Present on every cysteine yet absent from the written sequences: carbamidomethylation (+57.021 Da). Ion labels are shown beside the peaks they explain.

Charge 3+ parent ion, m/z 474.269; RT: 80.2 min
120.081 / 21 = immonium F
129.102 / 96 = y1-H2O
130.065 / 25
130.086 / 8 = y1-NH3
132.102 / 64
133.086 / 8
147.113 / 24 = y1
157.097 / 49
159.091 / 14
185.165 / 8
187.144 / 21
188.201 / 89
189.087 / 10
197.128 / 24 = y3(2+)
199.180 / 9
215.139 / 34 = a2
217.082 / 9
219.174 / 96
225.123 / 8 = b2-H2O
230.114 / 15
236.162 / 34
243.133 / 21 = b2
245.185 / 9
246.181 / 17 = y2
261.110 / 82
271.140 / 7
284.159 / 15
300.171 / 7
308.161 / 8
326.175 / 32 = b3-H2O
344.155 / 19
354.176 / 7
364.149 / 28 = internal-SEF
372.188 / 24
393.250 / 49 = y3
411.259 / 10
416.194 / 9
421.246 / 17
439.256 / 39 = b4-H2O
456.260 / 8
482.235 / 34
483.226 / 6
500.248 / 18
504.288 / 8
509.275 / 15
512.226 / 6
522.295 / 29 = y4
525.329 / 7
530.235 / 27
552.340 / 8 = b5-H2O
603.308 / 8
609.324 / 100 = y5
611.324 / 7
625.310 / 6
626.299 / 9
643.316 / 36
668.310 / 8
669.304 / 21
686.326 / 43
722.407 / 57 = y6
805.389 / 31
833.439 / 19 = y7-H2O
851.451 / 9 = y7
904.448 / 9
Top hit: ELTLLELSEFVK
Confidence: 99%
PTMs: none
Molecular formula: C66H109N13O21
Monoisotopic mass: 1419.7861 Da
Matched intensity: 39%
Backbone bonds with an ion: 8 of 11
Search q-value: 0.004
Residues whose order the peaks leave open: E1-L2, T3-L5

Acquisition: Enzyme used for proteolysis: trypsin. Instrument: Q Exactive, HCD.